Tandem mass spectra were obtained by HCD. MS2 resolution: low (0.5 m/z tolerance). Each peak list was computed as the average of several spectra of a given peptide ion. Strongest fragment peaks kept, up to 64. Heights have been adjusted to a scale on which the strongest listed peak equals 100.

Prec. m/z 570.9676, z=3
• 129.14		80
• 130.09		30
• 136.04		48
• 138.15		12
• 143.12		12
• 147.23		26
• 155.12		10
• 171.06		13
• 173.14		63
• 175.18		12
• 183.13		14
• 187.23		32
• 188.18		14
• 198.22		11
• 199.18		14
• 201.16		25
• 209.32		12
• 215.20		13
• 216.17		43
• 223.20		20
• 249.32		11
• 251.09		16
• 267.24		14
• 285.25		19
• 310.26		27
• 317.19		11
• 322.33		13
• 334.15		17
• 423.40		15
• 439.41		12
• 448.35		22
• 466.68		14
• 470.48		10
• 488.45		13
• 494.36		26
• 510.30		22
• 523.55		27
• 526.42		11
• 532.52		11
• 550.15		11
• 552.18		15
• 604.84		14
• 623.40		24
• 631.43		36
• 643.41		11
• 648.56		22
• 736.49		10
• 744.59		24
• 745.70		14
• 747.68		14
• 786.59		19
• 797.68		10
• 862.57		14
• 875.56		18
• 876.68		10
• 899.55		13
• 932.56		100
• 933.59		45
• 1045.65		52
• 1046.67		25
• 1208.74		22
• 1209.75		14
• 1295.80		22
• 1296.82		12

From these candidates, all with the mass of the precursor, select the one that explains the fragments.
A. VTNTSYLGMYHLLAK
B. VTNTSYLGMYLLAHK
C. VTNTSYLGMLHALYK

C. The counts of b and y ions that match are 13 for A, 12 for B and 17 for C.

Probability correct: 0.99
Peak labels: 129.14 y1-18 | 136.04 Y immonium | 147.23 y1 | 173.14 a2 | 183.13 b2-18 | 201.16 b2 | 310.26 y2 | 423.40 y3 | 466.68 y8^2 or y12^3 | 494.36 y4 | 523.55 y9^2 | 604.84 y10^2 | 631.43 y5 | 648.56 y11^2 | 744.59 y6 | 745.70 y6 iso1 | 875.56 y7 | 876.68 y7 iso1 | 932.56 y8 | 933.59 y8 iso1 | 1045.65 y9 | 1046.67 y9 iso1 | 1208.74 y10 | 1209.75 y10 iso1 | 1295.80 y11 | 1296.82 y11 iso1